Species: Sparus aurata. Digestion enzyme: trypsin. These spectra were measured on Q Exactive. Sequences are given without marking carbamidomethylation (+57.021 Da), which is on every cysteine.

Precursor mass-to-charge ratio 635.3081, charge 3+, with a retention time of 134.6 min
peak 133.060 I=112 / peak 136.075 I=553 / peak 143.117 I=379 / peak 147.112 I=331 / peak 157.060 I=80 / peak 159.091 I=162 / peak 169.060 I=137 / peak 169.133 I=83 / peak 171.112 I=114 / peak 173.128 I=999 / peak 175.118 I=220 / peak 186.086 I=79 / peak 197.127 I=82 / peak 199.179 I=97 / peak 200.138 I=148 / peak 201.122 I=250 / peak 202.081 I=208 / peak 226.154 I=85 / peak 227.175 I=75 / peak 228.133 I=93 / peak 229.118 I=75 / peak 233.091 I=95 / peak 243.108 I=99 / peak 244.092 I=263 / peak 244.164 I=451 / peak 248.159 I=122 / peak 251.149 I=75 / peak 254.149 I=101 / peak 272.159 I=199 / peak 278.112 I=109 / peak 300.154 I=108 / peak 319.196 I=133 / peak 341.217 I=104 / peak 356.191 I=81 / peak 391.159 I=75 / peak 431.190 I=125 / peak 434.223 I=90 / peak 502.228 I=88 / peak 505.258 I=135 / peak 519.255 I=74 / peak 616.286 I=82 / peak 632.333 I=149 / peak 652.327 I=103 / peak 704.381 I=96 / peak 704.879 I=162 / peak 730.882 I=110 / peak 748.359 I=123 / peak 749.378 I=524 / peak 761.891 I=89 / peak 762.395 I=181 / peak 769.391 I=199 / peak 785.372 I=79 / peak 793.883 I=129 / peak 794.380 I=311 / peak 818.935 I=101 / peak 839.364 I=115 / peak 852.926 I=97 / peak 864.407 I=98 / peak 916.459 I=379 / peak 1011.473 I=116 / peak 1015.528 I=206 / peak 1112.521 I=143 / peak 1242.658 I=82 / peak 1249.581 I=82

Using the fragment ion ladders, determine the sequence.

The precursor sits at m/z 635.3081 with charge 3+, so the neutral mass is 1902.902 Da.

y ladder, read from the C-terminal end, beginning with water plus a proton (19.018):
y1 147.112: +128.094 = K
y2 248.159: +101.047 = T
y3 319.196: +71.037 = A
y4 434.223: +115.027 = D
y5 505.258: +71.035 = A
y6 652.327: +147.069 = F
y7 749.378: +97.051 = P
y8 864.407: +115.029 = D
y9 1011.473: +147.066 = F
y10 1112.521: +101.048 = T
y11 1249.581: +137.060 = H
The whole peptide (MH+) lies 654.33 above the last y ion, matching a gap of unknown composition

Partial sequence: [654.33 Da]HTFDPFADATK.

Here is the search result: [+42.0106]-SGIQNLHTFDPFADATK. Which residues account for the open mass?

The gap of 654.33 is [+42.0106]-SGIQNL, calculated 654.334.
Peptide mass: 1902.911 Da (calculated).

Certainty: 0.99
Identified fragments:
  147.112 y1
  248.159 y2
  319.196 y3
  434.223 y4
  505.258 y5
  652.327 y6
  749.378 y7
  864.407 y8
  1011.473 y9
  1112.521 y10
  1249.581 y11
  300.154 b3
  616.286 y11-H2O^2
  793.883 y14-H2O^2
  794.380 y14-NH3^2
  169.060 b2-H2O
  272.159 a3
  356.191 IQN internal
  431.190 DPFA internal
  502.228 PFADA internal